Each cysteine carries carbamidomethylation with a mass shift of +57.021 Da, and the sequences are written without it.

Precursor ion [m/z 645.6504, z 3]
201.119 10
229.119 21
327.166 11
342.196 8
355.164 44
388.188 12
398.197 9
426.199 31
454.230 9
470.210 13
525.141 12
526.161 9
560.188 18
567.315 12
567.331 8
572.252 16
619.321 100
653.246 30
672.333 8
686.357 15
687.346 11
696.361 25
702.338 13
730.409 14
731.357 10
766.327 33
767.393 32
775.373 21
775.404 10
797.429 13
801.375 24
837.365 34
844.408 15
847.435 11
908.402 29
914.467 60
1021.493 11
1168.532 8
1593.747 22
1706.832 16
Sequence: VEIPQEAFIAALKM(ox)DED - 0.99
PTMs: oxidation on M14
Calculated monoisotopic mass: 1933.9343 Da
Share of listed intensity explained: 52%
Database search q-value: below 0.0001
Source protein: Elongation factor 4 (lepA, B8H2Z7)
Species: Caulobacter vibrioides
Precursor neutral mass: 1933.929 Da
Order not fixed by the main ion series: V1-E2, P4-Q5, K13-D17
Peak assignments:
229.119  b2
342.196  b3
355.164  int. PQE
426.199  int. PQEA
567.315  b5
653.246  y5
696.361  b6
766.327  y6
767.393  b7
837.365  y7
844.408  y8-CH4SO
908.402  y8
914.467  b8
1021.493  y9
1593.747  y14
1706.832  y15

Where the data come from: Species sampled: Caulobacter vibrioides NA1000. Sample details: strain: NA1000; material: whole cells. The peptides result from digestion with trypsin. Instrument = timsTOF Pro.